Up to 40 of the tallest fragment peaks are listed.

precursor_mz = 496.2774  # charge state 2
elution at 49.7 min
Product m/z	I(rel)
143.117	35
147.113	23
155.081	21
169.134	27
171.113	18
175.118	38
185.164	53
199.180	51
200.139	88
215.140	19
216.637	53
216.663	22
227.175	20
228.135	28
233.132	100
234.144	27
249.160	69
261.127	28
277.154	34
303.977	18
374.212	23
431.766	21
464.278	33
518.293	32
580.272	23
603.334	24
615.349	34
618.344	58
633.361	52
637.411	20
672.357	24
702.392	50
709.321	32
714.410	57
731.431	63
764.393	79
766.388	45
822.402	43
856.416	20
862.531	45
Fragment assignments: 147.113: y1 +K, 234.144: y2 +S, 618.344: y6, 731.431: y7 +I, 261.127: b2 +M[Oxidation]I, 374.212: b3 +I, 714.410: y7-NH3, 233.132: a2, 464.278: p-CH4SO²⁺
Likeliest peptide: M[Oxidation]IIAALESK
Conf.: 99%
Modifications: oxidation on M1
Molecular formula: C43H78N10O14S
Theoretical neutral mass: 990.5420 Da
Precursor mass error: -1.7 ppm
Intensity explained: 27%
Cleavages seen: 4 of 8
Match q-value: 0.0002
Protein match: Myosin heavy chain 14 (MYH14, A0AAA9S4Q7)
Measured neutral mass: 990.540 Da
Order not shown by the fragments: M1-I2, A4-E7

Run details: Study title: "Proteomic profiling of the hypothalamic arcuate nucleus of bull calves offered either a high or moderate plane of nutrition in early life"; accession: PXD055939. Origin (species): Bos taurus. Sample conditions: material: hypothalamic arcuate nucleus. Proteins were digested with trypsin. These are HCD spectra acquired on Q Exactive HF.